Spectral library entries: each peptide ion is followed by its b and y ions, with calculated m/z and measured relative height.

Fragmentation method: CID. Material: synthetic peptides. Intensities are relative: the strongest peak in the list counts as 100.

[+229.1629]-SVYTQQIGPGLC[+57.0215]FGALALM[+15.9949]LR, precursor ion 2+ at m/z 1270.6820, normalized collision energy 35
<pre>
    416.271:7 (b2)
    579.334:21 (b3)
    619.360:3 (y5)
    680.382:14 (b4)
    808.440:24 (b5)
    860.502:7 (y8)
    936.499:79 (b6)
    1007.571:7 (y9)
    1049.583:100 (b7)
    1106.604:48 (b8)
    1167.601:14 (y10)
    1203.657:10 (b9)
    1373.763:14 (b11)
    1434.760:28 (y13)
    1491.781:72 (y14)
    1533.793:7 (b12)
    1604.865:17 (y15)
    1680.862:3 (b13)
    1732.924:7 (y16)
    1808.920:3 (b15)
    1860.982:3 (y17)
    1922.004:3 (b16)
    1962.030:7 (y18)
    1993.042:3 (b17)
</pre>

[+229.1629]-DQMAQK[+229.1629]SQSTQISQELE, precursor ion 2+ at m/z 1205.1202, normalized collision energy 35
<pre>
    345.197:6 (b1)
    473.256:4 (b2)
    518.246:1 (y4)
    604.296:5 (b3)
    605.278:4 (y5)
    675.333:1 (b4)
    688.374:5 (b8 2+)
    718.362:1 (y6)
    731.890:4 (b9 2+)
    782.414:7 (b10 2+)
    803.392:9 (b5)
    846.420:42 (y7)
    902.985:57 (b12 2+)
    946.501:23 (b13 2+)
    947.468:9 (y8)
    1010.530:30 (b14 2+)
    1033.025:5 (y16 2+)
    1034.500:3 (y9)
    1075.052:100 (b15 2+)
    1131.594:53 (b16 2+)
    1160.650:25 (b6)
    1162.559:9 (y10)
    1247.682:4 (b7)
    1375.740:13 (b8)
    1462.772:4 (b9)
    1563.820:3 (b10)
    1606.849:6 (y12)
    1691.879:6 (b11)
    1734.907:3 (y13)
    1804.963:4 (b12)
    1805.944:7 (y14)
    1891.995:2 (b13)
</pre>

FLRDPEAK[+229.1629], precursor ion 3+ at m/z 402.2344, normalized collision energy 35
<pre>
    188.642:1 (y1 2+)
    224.160:19 (y2 2+)
    261.160:9 (b2)
    266.648:11 (b4 2+)
    288.681:1 (y3 2+)
    315.174:8 (b5 2+)
    337.208:88 (y4 2+)
    376.276:67 (y1)
    379.695:81 (b6 2+)
    394.721:5 (y5 2+)
    415.214:37 (b7 2+)
    417.261:6 (b3)
    447.313:100 (y2)
    472.772:70 (y6 2+)
    529.314:13 (y7 2+)
    532.288:62 (b4)
    576.355:4 (y3)
    629.341:3 (b5)
    673.408:3 (y4)
    758.383:11 (b6)
</pre>

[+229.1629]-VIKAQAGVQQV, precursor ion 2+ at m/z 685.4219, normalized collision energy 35
<pre>
    246.145:6 (y2)
    329.239:2 (b1)
    374.203:9 (y3)
    420.779:2 (b6 2+)
    442.323:4 (b2)
    464.764:2 (y9 2+)
    473.272:10 (y4)
    521.306:5 (y10 2+)
    530.293:9 (y5)
    562.853:19 (b9 2+)
    570.418:28 (b3)
    601.330:13 (y6)
    626.882:100 (b10 2+)
    641.455:19 (b4)
    729.389:5 (y7)
    769.513:16 (b5)
    800.426:11 (y8)
    840.550:19 (b6)
    897.572:5 (b7)
    928.521:3 (y9)
    996.640:43 (b8)
    1124.699:22 (b9)
</pre>

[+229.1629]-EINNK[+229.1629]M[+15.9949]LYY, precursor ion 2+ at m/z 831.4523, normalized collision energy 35
<pre>
    359.213:11 (b1)
    472.297:6 (b2)
    529.324:16 (b5 2+)
    586.340:4 (b3)
    602.842:22 (b6 2+)
    605.264:1 (y4)
    659.384:24 (b7 2+)
    700.383:6 (b4)
    740.915:100 (b8 2+)
    962.522:3 (y5)
    1057.641:4 (b5)
    1076.565:3 (y6)
    1190.608:6 (y7)
    1303.692:5 (y8)
</pre>

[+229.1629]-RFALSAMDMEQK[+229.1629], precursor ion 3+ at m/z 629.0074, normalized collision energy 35
<pre>
    359.234:1 (b4 2+)
    376.276:13 (y1)
    402.750:2 (b5 2+)
    438.269:5 (b6 2+)
    503.789:5 (b7 2+)
    504.334:23 (y2)
    505.746:5 (y6 2+)
    561.302:100 (b8 2+)
    604.377:1 (b3)
    633.377:3 (y3)
    691.344:26 (b10 2+)
    717.461:2 (b4)
    755.373:10 (b11 2+)
    764.417:26 (y4)
    804.493:1 (b5)
    875.530:4 (b6)
    879.444:7 (y5)
    1006.571:2 (b7)
    1010.485:1 (y6)
    1121.598:4 (b8)
</pre>